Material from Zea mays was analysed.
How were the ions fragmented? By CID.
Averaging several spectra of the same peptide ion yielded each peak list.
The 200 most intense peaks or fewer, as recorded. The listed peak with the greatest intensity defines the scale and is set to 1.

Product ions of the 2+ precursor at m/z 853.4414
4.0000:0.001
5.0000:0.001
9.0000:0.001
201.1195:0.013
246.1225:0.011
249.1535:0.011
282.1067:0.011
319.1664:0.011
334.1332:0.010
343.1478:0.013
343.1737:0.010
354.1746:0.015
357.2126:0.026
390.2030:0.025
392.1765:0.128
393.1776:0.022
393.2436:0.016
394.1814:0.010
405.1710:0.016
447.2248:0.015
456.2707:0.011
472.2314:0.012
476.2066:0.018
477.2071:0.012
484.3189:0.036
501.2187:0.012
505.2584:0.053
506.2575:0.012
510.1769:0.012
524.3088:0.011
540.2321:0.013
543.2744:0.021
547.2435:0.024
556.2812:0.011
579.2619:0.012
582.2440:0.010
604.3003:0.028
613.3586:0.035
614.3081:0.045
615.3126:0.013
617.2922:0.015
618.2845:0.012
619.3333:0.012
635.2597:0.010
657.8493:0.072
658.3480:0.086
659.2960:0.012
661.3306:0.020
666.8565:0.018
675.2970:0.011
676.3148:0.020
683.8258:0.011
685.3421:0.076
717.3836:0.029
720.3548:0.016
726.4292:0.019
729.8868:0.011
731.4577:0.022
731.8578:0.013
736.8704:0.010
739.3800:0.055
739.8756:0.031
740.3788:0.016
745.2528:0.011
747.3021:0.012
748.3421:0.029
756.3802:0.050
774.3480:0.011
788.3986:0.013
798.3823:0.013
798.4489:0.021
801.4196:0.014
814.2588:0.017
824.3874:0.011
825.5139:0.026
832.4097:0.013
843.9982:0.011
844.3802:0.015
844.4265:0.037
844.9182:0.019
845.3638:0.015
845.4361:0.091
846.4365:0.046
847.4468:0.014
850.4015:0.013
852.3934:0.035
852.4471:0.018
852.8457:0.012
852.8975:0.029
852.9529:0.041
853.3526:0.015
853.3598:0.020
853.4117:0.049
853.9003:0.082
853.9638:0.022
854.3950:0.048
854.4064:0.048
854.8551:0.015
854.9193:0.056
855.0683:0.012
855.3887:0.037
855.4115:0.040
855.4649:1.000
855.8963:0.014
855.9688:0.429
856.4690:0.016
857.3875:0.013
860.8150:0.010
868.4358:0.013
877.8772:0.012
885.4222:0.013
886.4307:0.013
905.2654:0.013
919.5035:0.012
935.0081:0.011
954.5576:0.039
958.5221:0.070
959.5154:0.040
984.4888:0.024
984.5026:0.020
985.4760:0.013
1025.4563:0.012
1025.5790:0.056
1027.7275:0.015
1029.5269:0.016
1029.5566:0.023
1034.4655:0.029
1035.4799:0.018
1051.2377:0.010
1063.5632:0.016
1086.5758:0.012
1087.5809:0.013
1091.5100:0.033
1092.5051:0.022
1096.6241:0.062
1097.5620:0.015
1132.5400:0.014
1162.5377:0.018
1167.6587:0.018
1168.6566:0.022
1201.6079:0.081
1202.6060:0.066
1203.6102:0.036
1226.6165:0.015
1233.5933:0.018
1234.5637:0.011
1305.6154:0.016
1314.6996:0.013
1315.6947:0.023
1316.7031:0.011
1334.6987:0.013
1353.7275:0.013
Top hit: DLYIN[Deamidated]GAIQLDVAGSR
Probability: 99%
PTMs: deamidation on N5
Formula: C74H120N20O26
Matched intensity: 25%
Cleavages seen: 11 of 15
Residues whose order the peaks leave open: D1-L2, D11-V12, G14-R16
What each peak is:
- 201.1195: a2
- 319.1664: y3
- 390.2030: y4
- 392.1765: b3
- 393.1776: b3 iso1
- 394.1814: b3 iso2
- 505.2584: b4
- 506.2575: b4 iso1
- 604.3003: y6
- 657.8493: y13^2
- 658.3480: y13^2 iso1
- 659.2960: b6-H2O
- 717.3836: y7
- 720.3548: a7
- 739.3800: y14^2
- 739.8756: y14^2 iso1
- 740.3788: y14^2 iso2
- 748.3421: b7
- 844.3802: b8-NH3
- 844.4265: precursor-H2O^2
- 844.9182: precursor-H2O^2 iso1
- 845.4361: y8
- 846.4365: y8 iso1
- 847.4468: y8 iso2
- 958.5221: y9
- 959.5154: y9 iso1
- 1029.5566: y10
- 1086.5758: y11
- 1087.5809: y11 iso1
- 1201.6079: y12
- 1202.6060: y12 iso1
- 1203.6102: y12 iso2
- 1314.6996: y13